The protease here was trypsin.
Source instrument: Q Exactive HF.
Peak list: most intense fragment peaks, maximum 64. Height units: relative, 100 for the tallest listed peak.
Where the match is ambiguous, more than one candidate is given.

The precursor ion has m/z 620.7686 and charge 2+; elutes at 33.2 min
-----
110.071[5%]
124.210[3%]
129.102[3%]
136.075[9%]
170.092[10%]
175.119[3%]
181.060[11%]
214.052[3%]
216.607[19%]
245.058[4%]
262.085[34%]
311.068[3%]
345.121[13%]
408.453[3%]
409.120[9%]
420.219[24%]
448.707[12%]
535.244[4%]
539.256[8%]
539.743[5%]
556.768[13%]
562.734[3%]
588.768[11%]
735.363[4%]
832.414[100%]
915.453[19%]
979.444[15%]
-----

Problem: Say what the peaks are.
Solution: 175.119 (y1), 420.219 (y4), 535.244 (y5), 735.363 (y7), 832.414 (y8), 979.444 (y9), 262.085 (b2), 409.120 (b3), 915.453 (y9-CH4SO), 245.058 (b2-NH3), 345.121 (b3-CH4SO), 588.768 (precursor-CH4SO++)

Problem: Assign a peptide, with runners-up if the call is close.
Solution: NM[Oxidation]M[Oxidation]PLSDGSTR
Conf.: 99%

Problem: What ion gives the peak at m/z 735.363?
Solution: The peak at m/z 735.363 comes from y7, that is, the last 7 residues (LSDGSTR), charge 1+.